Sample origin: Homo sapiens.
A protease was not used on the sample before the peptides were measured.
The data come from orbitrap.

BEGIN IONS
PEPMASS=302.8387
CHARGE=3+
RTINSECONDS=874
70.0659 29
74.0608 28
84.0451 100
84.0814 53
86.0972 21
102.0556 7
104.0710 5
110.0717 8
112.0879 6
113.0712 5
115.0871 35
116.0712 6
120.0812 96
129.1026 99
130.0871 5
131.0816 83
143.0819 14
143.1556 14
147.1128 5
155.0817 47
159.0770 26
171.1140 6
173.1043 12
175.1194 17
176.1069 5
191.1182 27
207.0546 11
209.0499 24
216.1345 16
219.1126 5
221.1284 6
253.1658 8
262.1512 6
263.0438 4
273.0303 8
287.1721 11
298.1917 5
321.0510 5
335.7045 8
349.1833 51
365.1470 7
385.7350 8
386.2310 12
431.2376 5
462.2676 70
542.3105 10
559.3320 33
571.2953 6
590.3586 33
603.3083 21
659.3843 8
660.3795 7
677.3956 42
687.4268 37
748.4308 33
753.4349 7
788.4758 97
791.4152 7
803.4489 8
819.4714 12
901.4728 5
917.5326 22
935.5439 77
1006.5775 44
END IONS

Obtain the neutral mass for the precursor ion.
The expression (m/z − 1.00728) × 3 evaluates to 905.494 Da.

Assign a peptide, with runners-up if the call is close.
SAASKISSR
ID confidence: very high

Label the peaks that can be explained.
imm(K-NH3) (84.0814), imm(L/I) (86.0972), imm(R-NH3) (112.0879), a(2) (131.0816), b(2) (159.0770), y(1) (175.1194), y(2) (262.1512), y(5)-NH3^2 (287.1721), y(3) (349.1833), y(4) (462.2676), y(5) (590.3586), y(6)-H2O (659.3843), y(6) (677.3956), y(7) (748.4308), y(8) (819.4714)

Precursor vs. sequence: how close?
The mass error is +1.4 ppm, as the calculated m/z is 302.8383.

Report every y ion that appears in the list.
y1, y2, y3, y4, y5, y6, y7 and y8.

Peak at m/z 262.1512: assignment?
The m/z 262.1512 peak is y(2), meaning the last 2 residues (SR), charge 1+.